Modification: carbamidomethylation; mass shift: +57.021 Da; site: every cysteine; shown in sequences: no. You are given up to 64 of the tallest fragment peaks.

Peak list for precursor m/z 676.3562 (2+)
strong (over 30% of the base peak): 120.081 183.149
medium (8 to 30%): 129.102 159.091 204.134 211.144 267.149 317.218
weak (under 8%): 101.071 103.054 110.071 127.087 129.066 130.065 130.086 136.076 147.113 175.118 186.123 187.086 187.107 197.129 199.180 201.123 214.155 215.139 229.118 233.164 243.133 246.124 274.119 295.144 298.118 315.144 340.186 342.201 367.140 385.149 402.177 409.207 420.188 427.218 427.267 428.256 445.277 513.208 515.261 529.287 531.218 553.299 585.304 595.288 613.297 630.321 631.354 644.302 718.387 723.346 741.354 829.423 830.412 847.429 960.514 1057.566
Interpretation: FFPLESWQIGK, 99%
Elemental formula: C67H94N14O16 | Calculated monoisotopic mass: 1350.6972 Da | Backbone bonds with an ion: 9 of 10 | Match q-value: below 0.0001 | Protein: D-dopachrome decarboxylase (DDT, P30046) | Residues: 100-110 | Protein's organism: Homo sapiens | Precursor neutral mass: 1350.698 Da | Order not shown by the fragments: none
Ions assigned:
m/z 101.07: imm Q
m/z 120.08: imm F
m/z 129.10: y1-H2O
m/z 130.09: y1-NH3
m/z 147.11: y1
m/z 159.09: imm W
m/z 183.15: internal PL-CO
m/z 186.12: y2-H2O
m/z 187.11: y2-NH3
m/z 204.13: y2
m/z 211.14: internal PL
m/z 215.14: internal LE-CO
m/z 243.13: internal LE
m/z 246.12: internal SW-CO
m/z 267.15: a2
m/z 274.12: internal SW
m/z 295.14: b2
m/z 315.14: internal WQ
m/z 317.22: y3
m/z 340.19: internal PLE
m/z 402.18: internal SWQ
m/z 427.22: internal PLES
m/z 427.27: y4-H2O
m/z 445.28: y4
m/z 515.26: internal SWQI
m/z 529.29: y9++
m/z 531.22: internal ESWQ
m/z 613.30: internal PLESW
m/z 631.35: y5
m/z 718.39: y6
m/z 741.35: internal PLESWQ
m/z 829.42: y7-H2O
m/z 847.43: y7
m/z 960.51: y8
m/z 1057.57: y9

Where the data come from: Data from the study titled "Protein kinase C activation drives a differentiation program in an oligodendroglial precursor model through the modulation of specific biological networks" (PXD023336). Sample species: Homo sapiens. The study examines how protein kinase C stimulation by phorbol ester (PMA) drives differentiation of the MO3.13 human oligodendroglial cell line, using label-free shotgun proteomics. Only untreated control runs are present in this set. Whole-cell protein extraction, FASP digestion with trypsin, C18 desalting; nanoLC C18 with 2 h gradient, Q Exactive top-10 DDA, MaxQuant label-free quantification (MaxLFQ). Experimental condition: strain: MO3.13 oligodendroglial cell line; material: cells; treatment: untreated control; medium: DMEM high glucose with 10% FBS. The peptides result from digestion with trypsin. The instrument in this experiment was Q Exactive; ions were fragmented by HCD.